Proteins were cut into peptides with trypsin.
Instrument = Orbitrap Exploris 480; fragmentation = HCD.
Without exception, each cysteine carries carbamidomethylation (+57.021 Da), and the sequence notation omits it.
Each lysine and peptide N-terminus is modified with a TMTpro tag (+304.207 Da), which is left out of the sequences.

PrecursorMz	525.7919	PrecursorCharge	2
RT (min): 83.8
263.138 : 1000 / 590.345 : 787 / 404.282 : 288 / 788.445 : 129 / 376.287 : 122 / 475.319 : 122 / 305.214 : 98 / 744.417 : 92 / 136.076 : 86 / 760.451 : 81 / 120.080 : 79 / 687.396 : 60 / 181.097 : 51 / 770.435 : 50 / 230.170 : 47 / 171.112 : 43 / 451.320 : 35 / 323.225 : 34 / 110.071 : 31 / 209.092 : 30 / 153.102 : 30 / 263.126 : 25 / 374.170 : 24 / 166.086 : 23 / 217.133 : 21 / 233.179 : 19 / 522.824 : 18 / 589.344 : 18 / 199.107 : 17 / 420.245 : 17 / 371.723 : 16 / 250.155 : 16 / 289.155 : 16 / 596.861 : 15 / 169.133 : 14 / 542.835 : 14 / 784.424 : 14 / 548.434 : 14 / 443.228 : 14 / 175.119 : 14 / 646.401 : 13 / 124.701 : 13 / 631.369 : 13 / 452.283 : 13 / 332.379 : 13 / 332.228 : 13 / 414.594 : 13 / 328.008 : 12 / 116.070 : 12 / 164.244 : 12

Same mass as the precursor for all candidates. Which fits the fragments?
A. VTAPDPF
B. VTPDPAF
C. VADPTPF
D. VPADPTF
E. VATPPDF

C
Totals of matched b and y ions: 4 for A, 2 for B, 7 for C, 3 for D and 3 for E.

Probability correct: 0.99
Ions assigned:
immonium F	120.080
y1	166.086
internal-PT-28	171.112
internal-PT-18	181.097
internal-PT	199.107
y2	263.138
tag ion	305.214
a1	376.287
b1	404.282
y4-18	443.228
b2	475.319
b3	590.345
b4	687.396
a5	760.451
b5-18	770.435
b5	788.445